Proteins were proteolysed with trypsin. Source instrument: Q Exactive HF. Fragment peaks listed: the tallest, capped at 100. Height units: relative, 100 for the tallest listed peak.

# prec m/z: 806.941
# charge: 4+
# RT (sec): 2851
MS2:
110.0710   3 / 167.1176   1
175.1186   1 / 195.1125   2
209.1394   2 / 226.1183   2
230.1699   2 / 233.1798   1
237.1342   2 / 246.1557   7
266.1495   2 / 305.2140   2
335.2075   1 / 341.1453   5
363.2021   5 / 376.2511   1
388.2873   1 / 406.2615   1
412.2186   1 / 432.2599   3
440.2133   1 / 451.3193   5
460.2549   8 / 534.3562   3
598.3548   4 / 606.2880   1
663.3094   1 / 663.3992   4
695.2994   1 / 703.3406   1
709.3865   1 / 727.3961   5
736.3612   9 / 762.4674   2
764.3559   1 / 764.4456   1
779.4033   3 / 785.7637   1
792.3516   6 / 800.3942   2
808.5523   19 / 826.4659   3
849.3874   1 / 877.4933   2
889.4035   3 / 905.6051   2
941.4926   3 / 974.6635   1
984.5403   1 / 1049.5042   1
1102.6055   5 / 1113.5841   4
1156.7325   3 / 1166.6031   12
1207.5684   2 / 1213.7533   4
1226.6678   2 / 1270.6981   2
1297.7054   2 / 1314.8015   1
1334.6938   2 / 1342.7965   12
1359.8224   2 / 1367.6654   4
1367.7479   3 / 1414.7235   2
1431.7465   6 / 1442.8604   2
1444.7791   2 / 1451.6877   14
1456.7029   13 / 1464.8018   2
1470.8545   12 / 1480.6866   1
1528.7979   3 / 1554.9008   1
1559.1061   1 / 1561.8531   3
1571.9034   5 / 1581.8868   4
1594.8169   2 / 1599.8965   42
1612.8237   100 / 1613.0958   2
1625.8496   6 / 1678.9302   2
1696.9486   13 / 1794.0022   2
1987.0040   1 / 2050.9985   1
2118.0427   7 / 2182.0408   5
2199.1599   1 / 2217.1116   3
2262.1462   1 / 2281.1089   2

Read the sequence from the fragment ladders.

Precursor m/z 806.941 at 4+ works out to 3223.735 Da neutral mass.

Stepping through the y ions from the C-terminus, beginning from water plus a proton (19.018):
y1 451.3193: +432.3015 = K(+304.21)
y2 598.3548: +147.0355 = M(+15.99)
y3 727.3961: +129.0413 = E
y4 826.4659: +99.0698 = V
y5 941.4926: +115.0267 = D
y7 1166.6031: +225.1105 = tentatively P + Q, order unknown
y9 1334.6938: +168.0907 = tentatively A + P, order unknown
y10 1431.7465: +97.0527 = P
y11 1528.7979: +97.0514 = P
y12 1625.8496: +97.0517 = P
Last y -> MH+ (whole peptide): 1598.89 = residues not identified by this step

The b ladder begins at 1.007 (a proton) and is read from the N-terminus:
b1 376.2511: +375.2438 = A with the terminal +304.21
b2 808.5523: +432.3012 = K(+304.21)
b3 905.6051: +97.0528 = P
b? 1156.7325: +251.1274 = residues not identified by this step
b? 1213.7533: +57.0208 = G
b? 1342.7965: +129.0432 = E
b? 1470.8545: +128.0580 = Q
b? 1599.8965: +129.0420 = E
b? 1696.9486: +97.0521 = P
b? 1794.0022: +97.0536 = P

That gives (tmtpro)-AK(tmtpro)P<gap 251.1274>GEQEPPP<gap 168.0907><gap 225.1105>DVEM(ox)K(tmtpro); these steps do not settle the rest.

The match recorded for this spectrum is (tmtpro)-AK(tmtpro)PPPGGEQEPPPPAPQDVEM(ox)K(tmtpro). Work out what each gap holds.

Gap 251.1274 -> PPG (251.127)
Gap 168.0907 -> PA (168.090)
Gap 225.1105 -> PQ (225.111)
Peptide mass: 3223.737 Da (calculated).

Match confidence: 99%
What each peak is: y1 +K(tmtpro) at 451.3193; y2 +M(ox) at 598.3548; y3 +E at 727.3961; y4 +V at 826.4659; y5 +D at 941.4926; y7 +PQ at 1166.6031; y9 +PA at 1334.6938; y10 +P at 1431.7465; y11 +P at 1528.7979; y12 +P at 1625.8496; b1 +(tmtpro)-A at 376.2511; b2 +K(tmtpro) at 808.5523; b3 +P at 905.6051; b6 +PPG at 1156.7325; b7 +G at 1213.7533; b8 +E at 1342.7965; b9 +Q at 1470.8545; b10 +E at 1599.8965; b11 +P at 1696.9486; b12 +P at 1794.0022; y2-CH4SO at 534.3562; y3-CH4SO at 663.3992; y3-H2O at 709.3865; y4-CH4SO at 762.4674; y5-CH4SO at 877.4933; y7-CH4SO at 1102.6055; y9-CH4SO at 1270.6981; y10-CH4SO at 1367.7479; y10-NH3 at 1414.7235; y11-CH4SO at 1464.8018; y12-CH4SO at 1561.8531; y16-H2O at 2050.9985; b10-H2O at 1581.8868; b11-H2O at 1678.9302; a8 at 1314.8015; a9 at 1442.8604; a10 at 1571.9034; int(PPA) at 266.1495; int(PQD) at 341.1453; int(PPPA) at 363.2021; int(PQDV) at 440.2133; int(PPPPA) at 460.2549; int(PPAPQD) at 606.2880; intact tag at 305.2140
Apparently also in the isolation window: (tmtpro)-TSASIGSLC(cam)ADAR [z=2] - y1 at 175.1186; y2 at 246.1557; b5 at 764.4456; y8 at 849.3874; y10 at 1049.5042; y12 at 1207.5684